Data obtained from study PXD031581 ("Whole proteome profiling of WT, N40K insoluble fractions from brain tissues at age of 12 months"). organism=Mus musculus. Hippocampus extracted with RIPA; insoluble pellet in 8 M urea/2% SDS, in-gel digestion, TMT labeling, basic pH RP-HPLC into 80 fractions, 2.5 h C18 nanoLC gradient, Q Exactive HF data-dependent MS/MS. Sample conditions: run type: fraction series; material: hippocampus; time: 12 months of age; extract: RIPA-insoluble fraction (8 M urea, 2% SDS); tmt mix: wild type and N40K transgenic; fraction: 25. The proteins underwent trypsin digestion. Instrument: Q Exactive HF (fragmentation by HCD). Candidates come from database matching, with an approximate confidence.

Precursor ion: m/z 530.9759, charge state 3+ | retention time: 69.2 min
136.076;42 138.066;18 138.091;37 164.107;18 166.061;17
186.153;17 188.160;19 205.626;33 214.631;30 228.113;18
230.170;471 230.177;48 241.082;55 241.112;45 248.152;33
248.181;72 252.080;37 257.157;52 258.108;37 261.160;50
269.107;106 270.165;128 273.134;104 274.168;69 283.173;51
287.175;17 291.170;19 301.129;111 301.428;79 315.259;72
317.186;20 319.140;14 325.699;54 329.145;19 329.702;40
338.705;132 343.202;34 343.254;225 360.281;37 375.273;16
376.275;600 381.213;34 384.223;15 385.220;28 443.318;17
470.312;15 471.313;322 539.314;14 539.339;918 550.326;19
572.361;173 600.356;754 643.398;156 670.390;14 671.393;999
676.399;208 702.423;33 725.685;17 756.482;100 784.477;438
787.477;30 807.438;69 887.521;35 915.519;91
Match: [TMT6plex]-LQEALMHYK[TMT6plex]
P(correct): 0.99
Monoisotopic mass: 1589.9005 Da
Mass error: +3.4 ppm
Matched intensity: 82%
Protein match: UDP-N-acetylglucosamine--peptide N-acetylglucosaminyltransferase 110 kDa subunit (Ogt, Q8CGY8)
Precursor neutral mass: 1589.906 Da
Residues whose order the peaks leave open: none
Fragment assignments:
136.076 Y immonium
230.170 tag ion
241.112 MH-CO internal
258.108 QE internal
269.107 MH internal
273.134 HY-CO internal
301.129 HY internal
315.259 a_1
329.145 QEA internal
338.705 y_3^2+
343.254 b_1
376.275 y_1
443.318 a_2
471.313 b_2
539.339 y_2
572.361 a_3
600.356 b_3
643.398 a_4
671.393 b_4
676.399 y_3
756.482 a_5
784.477 b_5
807.438 y_4
887.521 a_6
915.519 b_6